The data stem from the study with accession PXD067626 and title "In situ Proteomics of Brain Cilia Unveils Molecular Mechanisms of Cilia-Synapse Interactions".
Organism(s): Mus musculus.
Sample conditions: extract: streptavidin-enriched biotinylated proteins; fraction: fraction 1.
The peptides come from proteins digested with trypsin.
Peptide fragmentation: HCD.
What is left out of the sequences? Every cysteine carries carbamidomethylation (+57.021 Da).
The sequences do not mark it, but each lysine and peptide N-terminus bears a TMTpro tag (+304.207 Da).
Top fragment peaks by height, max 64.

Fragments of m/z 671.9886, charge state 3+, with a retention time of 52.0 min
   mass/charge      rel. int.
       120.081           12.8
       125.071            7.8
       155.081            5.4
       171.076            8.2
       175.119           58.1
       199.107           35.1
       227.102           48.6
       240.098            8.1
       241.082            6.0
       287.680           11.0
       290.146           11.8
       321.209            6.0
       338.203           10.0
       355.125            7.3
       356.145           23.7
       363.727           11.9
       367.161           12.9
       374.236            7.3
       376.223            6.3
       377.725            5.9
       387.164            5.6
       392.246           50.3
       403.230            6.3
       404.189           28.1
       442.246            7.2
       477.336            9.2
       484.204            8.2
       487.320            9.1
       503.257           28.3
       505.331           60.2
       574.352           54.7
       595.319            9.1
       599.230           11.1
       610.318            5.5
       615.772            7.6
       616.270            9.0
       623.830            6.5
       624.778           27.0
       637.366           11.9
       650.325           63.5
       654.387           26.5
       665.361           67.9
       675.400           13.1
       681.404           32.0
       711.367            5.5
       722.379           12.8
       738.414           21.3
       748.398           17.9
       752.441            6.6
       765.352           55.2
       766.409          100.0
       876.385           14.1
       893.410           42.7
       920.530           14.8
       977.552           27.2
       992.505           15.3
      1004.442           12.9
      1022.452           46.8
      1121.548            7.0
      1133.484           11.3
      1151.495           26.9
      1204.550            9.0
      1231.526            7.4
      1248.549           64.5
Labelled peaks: 175.119: y1; 290.146: y2; 404.189: y3; 503.257: y4; 650.325: y5; 765.352: y6; 893.410: y7; 1022.452: y8; 1151.495: y9; 1248.549: y10; 624.778: y10++; 392.246: b1; 505.331: b2; 665.361: b3; 766.409: b4; 992.505: b6; 1121.548: b7; 387.164: y3-NH3; 876.385: y7-NH3; 1004.442: y8-H2O; 1133.484: y9-H2O; 1231.526: y10-NH3; 615.772: y10-H2O++; 616.270: y10-NH3++; 487.320: b2-H2O; 748.398: b4-H2O; 477.336: a2; 637.366: a3; 738.414: a4; 199.107: TP internal; 227.102: PE internal; 356.145: PEE internal; 484.204: PEEQ internal; 599.230: PEEQD internal; 120.081: immonium F
Leading candidate: SICTPEEQDFVNDR
Certainty: 99%
PTMs: only the fixed ones | Formula: C78[13C]7H133N21[15N]2O31S | Calculated mass: 2012.9434 Da | Mass error: +0.3 ppm | Explained intensity: 75% | Backbone bonds with an ion: 13 of 13 | From protein: Brevican core protein (Bcan, Q61361) | Protein positions: 701-714 | Taxon: Mus musculus | Termini: one end was not made by the enzyme